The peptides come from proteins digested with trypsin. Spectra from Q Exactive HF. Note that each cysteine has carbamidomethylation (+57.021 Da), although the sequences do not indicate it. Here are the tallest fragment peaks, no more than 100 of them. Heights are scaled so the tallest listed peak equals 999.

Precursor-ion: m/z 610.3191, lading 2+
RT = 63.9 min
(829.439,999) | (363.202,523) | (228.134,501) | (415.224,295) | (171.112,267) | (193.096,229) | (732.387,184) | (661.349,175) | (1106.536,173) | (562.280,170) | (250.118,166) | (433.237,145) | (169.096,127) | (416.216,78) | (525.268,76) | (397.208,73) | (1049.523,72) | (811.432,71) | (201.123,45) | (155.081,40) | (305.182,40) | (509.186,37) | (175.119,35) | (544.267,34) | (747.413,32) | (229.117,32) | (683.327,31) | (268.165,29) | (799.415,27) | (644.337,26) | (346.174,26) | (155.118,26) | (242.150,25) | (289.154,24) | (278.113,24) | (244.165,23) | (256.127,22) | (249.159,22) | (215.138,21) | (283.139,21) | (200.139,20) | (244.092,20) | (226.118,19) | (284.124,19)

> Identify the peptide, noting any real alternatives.
IGGYPAVEQGTK
How sure: 99%

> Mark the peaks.
829.439  y8
228.134  b3
415.224  y8^2+
171.112  b2
732.387  y7
661.349  y6
1106.536  y11
562.280  y5
433.237  y4
169.096  int. PA
416.216  y4-17
525.268  y10^2+
397.208  int. PAVE
1049.523  y10
811.432  y8-18
201.123  int. VE-28
305.182  y3
544.267  y5-18
229.117  int. VE
268.165  int. PAV
278.113  int. GGY
200.139  a3

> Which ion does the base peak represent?
The m/z 829.439 peak is y8, meaning the last 8 residues (PAVEQGTK), charge 1+.

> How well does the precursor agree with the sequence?
We calculate m/z 610.3195, so the error is -0.7 ppm.

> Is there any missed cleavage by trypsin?
No missed cleavages.

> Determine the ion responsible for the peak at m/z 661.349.
At m/z 661.349: y6, corresponding to the last 6 residues (VEQGTK), charge 1+.